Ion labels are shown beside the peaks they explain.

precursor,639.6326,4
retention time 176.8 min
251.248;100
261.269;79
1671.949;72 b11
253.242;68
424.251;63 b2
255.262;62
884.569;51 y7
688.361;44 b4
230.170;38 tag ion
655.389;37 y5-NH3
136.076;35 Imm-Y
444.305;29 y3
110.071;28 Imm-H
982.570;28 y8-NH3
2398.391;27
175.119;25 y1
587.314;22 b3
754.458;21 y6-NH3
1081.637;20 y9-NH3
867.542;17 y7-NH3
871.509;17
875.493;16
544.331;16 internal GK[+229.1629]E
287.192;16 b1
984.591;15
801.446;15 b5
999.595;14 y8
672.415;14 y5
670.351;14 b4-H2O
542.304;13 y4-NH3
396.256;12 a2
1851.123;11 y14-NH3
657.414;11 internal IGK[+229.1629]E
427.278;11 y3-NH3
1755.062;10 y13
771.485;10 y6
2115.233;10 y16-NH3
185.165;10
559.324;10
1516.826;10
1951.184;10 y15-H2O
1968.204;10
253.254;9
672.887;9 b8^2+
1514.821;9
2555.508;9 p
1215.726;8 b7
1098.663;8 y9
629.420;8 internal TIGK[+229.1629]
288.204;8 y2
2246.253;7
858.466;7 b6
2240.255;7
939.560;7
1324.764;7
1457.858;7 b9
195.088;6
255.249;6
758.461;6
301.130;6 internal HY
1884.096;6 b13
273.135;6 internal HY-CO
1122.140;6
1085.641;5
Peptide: [+229.1629]-GHYTIGK[+229.1629]EIVDLVLDRIR (50%) or [+229.1629]-GHYTIGK[+229.1629]EIVDLVLDRLR (50%)

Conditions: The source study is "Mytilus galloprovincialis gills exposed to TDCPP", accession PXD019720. Sample: Mytilus galloprovincialis. The sample: run type: fraction series; material: gills; mixed conditions: control, solvent control (acetone) and TDCPP 10 µg/L at 7 and 28 days; extract: high pH reversed-phase peptide fraction; fraction: fraction 7. Enzyme used for proteolysis: trypsin. Spectra from LTQ Orbitrap Elite.